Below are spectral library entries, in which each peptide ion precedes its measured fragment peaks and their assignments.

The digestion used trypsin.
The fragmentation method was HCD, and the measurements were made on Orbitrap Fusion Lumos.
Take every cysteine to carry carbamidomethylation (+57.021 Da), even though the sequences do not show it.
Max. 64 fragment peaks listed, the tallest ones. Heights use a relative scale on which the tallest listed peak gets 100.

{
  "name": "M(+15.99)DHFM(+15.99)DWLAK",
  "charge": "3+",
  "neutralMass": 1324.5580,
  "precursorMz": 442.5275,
  "masses": [110.072, 120.081, 129.103, 130.066, 130.087, 136.076, 143.118, 147.113, 157.134, 159.092, 175.119, 187.145, 197.128, 200.140, 201.124, 204.135, 215.140, 218.151, 223.156, 232.141, 234.124, 244.167, 251.151, 253.093, 255.146, 302.115, 331.235, 336.130, 345.223, 347.168, 367.199, 380.195, 393.220, 415.724, 415.972, 432.260, 450.252, 452.178, 460.254, 470.236, 483.200, 493.279, 505.281, 514.269, 517.317, 547.288, 549.317, 557.321, 559.329, 573.807, 604.307, 608.306, 617.310, 623.317, 632.342, 634.338, 658.392, 672.412, 745.265, 780.374, 786.446, 809.265, 812.467, 899.497],
  "heights": [67.2, 100.0, 62.1, 24.7, 44.6, 38.8, 11.8, 61.3, 9.9, 61.0, 30.7, 67.3, 10.8, 12.2, 12.1, 21.1, 14.8, 50.6, 19.2, 15.6, 20.7, 13.0, 25.2, 9.5, 10.0, 12.2, 42.7, 17.3, 18.4, 10.0, 16.8, 12.4, 43.6, 10.6, 11.5, 30.2, 14.8, 13.3, 16.0, 20.4, 22.4, 10.3, 15.8, 11.6, 16.7, 15.2, 11.5, 11.6, 11.0, 11.4, 32.0, 42.7, 9.5, 28.9, 19.2, 10.6, 23.1, 9.5, 10.0, 8.4, 10.1, 8.7, 8.7, 33.4],
  "assignment": ["imm(H)", "imm(F)", "y1-H2O", "", "y1-NH3", "", "", "y1", "", "imm(W)", "", "", "", "y2-H2O", "y2-NH3", "", "", "y2", "", "", "", "", "", "", "", "", "y3", "b3-CH4SO", "", "", "", "", "", "", "", "", "", "", "", "", "b4-CH4SO", "", "", "", "y4", "", "", "", "", "", "", "", "", "", "y5", "", "", "", "b6-CH4SO", "", "", "b6", "", ""]
}
Chance of being right: 99%

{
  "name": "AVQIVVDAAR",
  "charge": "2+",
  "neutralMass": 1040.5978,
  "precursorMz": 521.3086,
  "masses": [110.072, 120.081, 129.103, 130.087, 136.076, 141.103, 143.118, 147.113, 155.118, 157.134, 158.093, 167.095, 171.113, 173.129, 175.119, 181.097, 183.114, 183.150, 185.165, 186.087, 186.124, 187.145, 196.145, 197.129, 199.108, 199.181, 201.124, 214.155, 215.139, 228.135, 242.150, 260.198, 299.172, 317.194, 324.193, 412.258, 427.250, 429.739, 432.221, 439.747, 473.234, 504.221, 531.290, 568.351, 583.325, 630.359, 636.851, 648.334, 654.360, 668.341, 671.313, 676.355, 679.865, 680.367, 726.416, 742.381, 743.445, 761.422, 767.444, 784.400, 854.479, 856.466, 858.471, 871.503],
  "heights": [25.4, 24.6, 40.7, 16.6, 25.7, 9.0, 50.2, 23.5, 5.8, 6.9, 6.3, 6.1, 30.1, 35.3, 31.0, 5.2, 7.2, 11.6, 6.3, 6.0, 6.8, 6.0, 5.7, 11.0, 6.1, 5.7, 10.7, 14.0, 5.9, 8.3, 11.3, 10.8, 50.2, 25.6, 6.7, 10.1, 38.8, 13.1, 29.4, 7.2, 6.6, 5.4, 57.4, 5.9, 6.2, 100.0, 5.8, 25.2, 7.0, 5.5, 6.8, 5.8, 9.9, 23.8, 6.3, 6.7, 72.2, 9.2, 9.3, 5.8, 16.8, 6.3, 16.3, 38.4],
  "assignment": ["", "", "", "", "", "", "a2", "", "", "", "y1-NH3", "", "b2", "", "y1", "", "", "", "", "", "", "", "", "", "", "", "", "internal QI-CO", "", "internal VQ", "internal QI", "", "b3", "y3", "", "b4", "y8-H2O 2+", "", "y4", "", "", "", "y5", "", "", "y6", "", "", "", "", "", "", "", "", "y7-NH3", "", "y7", "", "", "", "y8-NH3", "", "", "y8"]
}
Chance of being right: 99%

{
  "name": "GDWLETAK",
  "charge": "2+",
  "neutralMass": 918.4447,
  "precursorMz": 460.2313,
  "masses": [110.072, 112.087, 115.087, 120.081, 127.051, 129.103, 130.066, 130.087, 132.081, 136.076, 145.061, 147.113, 158.093, 159.092, 170.061, 172.109, 173.056, 173.092, 175.120, 187.087, 187.145, 190.000, 199.108, 201.124, 210.026, 213.088, 215.115, 215.140, 218.151, 227.103, 229.119, 232.141, 243.134, 255.150, 272.176, 274.120, 289.163, 312.131, 319.199, 322.189, 325.189, 330.142, 341.125, 347.168, 359.135, 365.693, 381.226, 425.214, 426.206, 430.231, 431.675, 442.239, 443.227, 443.288, 448.242, 452.227, 452.685, 453.237, 561.327, 567.255, 599.282, 707.376, 747.407, 824.416],
  "heights": [1.5, 1.3, 1.1, 5.8, 6.1, 5.8, 1.1, 2.5, 1.4, 3.5, 1.9, 5.6, 4.8, 18.1, 3.0, 1.8, 2.3, 1.3, 7.0, 2.0, 6.9, 1.8, 1.2, 1.7, 4.2, 1.4, 7.8, 1.9, 3.6, 1.6, 2.0, 100.0, 1.2, 1.1, 1.8, 1.6, 2.4, 1.5, 5.4, 2.4, 1.5, 4.8, 2.0, 1.1, 1.1, 4.5, 4.4, 1.1, 1.2, 4.1, 2.7, 1.2, 4.9, 2.7, 7.4, 3.4, 2.0, 1.1, 12.5, 2.0, 2.1, 3.5, 4.8, 1.2],
  "assignment": ["", "", "", "", "", "y1-H2O", "", "y1-NH3", "", "", "a2", "y1", "", "imm(W)", "", "", "b2", "", "", "", "", "", "", "y2-NH3", "", "", "", "", "y2", "", "", "", "", "", "", "", "", "", "y3", "", "", "", "b3-H2O", "", "b3", "y6-NH3 2+", "", "", "", "y4-H2O", "", "", "", "", "y4", "", "", "", "y5", "", "", "", "y6", ""]
}
Chance of being right: 99%

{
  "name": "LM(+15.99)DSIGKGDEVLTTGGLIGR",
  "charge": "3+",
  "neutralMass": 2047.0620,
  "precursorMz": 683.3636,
  "masses": [110.072, 120.081, 129.103, 130.087, 136.076, 143.118, 147.113, 169.134, 173.129, 175.121, 178.304, 180.102, 186.124, 187.145, 197.129, 201.124, 215.140, 232.141, 233.165, 243.134, 261.128, 345.226, 376.151, 390.205, 445.177, 463.184, 467.222, 515.340, 531.744, 558.275, 567.281, 572.355, 576.270, 581.276, 583.318, 586.285, 654.364, 656.377, 671.368, 673.404, 699.371, 705.357, 736.916, 737.413, 738.431, 758.371, 761.388, 774.451, 783.404, 848.435, 871.458, 873.444, 887.536, 894.481, 897.443, 901.435, 968.487, 1018.533, 1019.517, 1062.482, 1097.553, 1104.510, 1161.550, 1287.687],
  "heights": [9.6, 23.1, 22.3, 6.9, 11.5, 5.9, 9.4, 7.4, 6.6, 10.2, 6.5, 34.3, 8.2, 7.6, 12.8, 6.7, 17.5, 8.2, 10.6, 15.3, 15.3, 9.2, 7.4, 7.5, 6.2, 9.8, 6.4, 17.2, 14.1, 9.3, 16.5, 72.4, 6.0, 8.4, 5.7, 11.2, 7.0, 6.3, 5.6, 71.9, 12.5, 6.2, 6.2, 7.7, 7.8, 14.6, 5.7, 100.0, 7.4, 5.8, 6.0, 6.6, 41.4, 17.9, 7.6, 8.5, 5.7, 8.9, 6.7, 23.9, 7.8, 6.3, 23.7, 8.6],
  "assignment": ["", "", "", "", "", "", "", "", "internal SI-CO", "y1", "", "", "internal GK", "internal LT-CO", "b2-CH4SO", "internal SI", "internal LT", "y2", "", "", "b2", "y3", "b3", "", "b4-H2O", "b4", "b9 2+", "y5", "b10 2+", "", "", "y6", "b5", "b11 2+", "", "", "", "y7-NH3", "", "y7", "", "", "y15 2+", "y15 2+ M+1", "", "b15-H2O 2+", "b7", "y8", "", "", "", "", "y9", "y18 2+", "", "", "", "", "", "b10", "b11-CH4SO", "", "b11", "y13"]
}
Chance of being right: 99%

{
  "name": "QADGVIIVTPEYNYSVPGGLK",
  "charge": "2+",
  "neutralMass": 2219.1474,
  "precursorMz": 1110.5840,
  "masses": [129.102, 136.076, 155.081, 159.092, 172.108, 178.304, 183.077, 200.103, 212.103, 242.150, 244.092, 272.124, 297.119, 297.189, 298.104, 315.130, 315.167, 325.188, 343.161, 354.143, 355.126, 372.152, 385.208, 390.167, 408.186, 425.213, 426.199, 443.226, 453.210, 454.194, 456.246, 471.221, 471.294, 504.210, 539.283, 556.312, 566.295, 567.279, 570.368, 584.305, 657.394, 667.267, 679.382, 680.365, 697.388, 736.296, 754.307, 767.368, 768.341, 778.451, 796.455, 820.463, 835.357, 934.504, 936.414, 954.427, 1097.569, 1101.563, 1323.661, 1424.707, 1523.780, 1524.764, 1636.861, 1749.947],
  "heights": [4.5, 4.3, 4.6, 4.6, 4.3, 12.6, 5.6, 5.0, 4.4, 3.8, 4.7, 7.7, 4.3, 6.1, 4.5, 7.4, 5.5, 6.6, 12.7, 5.4, 15.9, 10.2, 6.8, 4.7, 5.8, 6.8, 23.9, 19.7, 10.4, 30.6, 8.4, 24.8, 100.0, 7.2, 4.7, 6.1, 8.0, 15.7, 9.9, 18.9, 11.0, 8.7, 5.0, 4.5, 7.0, 4.6, 4.0, 5.2, 5.0, 4.3, 4.6, 6.4, 10.1, 6.8, 10.0, 4.7, 6.2, 4.2, 50.7, 37.6, 31.1, 13.6, 22.0, 13.8],
  "assignment": ["y1-H2O", "imm(Y)", "internal PG", "", "a2", "", "b2-NH3", "b2", "internal PGG", "", "internal ADG", "internal DGV", "b3-H2O", "", "b3-NH3", "b3", "", "internal PGGL", "internal ADGV", "b4-H2O", "b4-NH3", "b4", "internal DGVI", "internal PEY", "", "", "", "a5", "b5-H2O", "b5-NH3", "", "b5", "y5", "internal PEYN", "", "a6", "b6-H2O", "b6-NH3", "y6", "b6", "y7", "", "b7-H2O", "b7-NH3", "b7", "", "internal PEYNYS", "", "", "b8-H2O", "b8", "y8", "", "y9", "", "", "y10", "", "y12", "y13", "y14", "", "y15", "y16"]
}
Chance of being right: 99%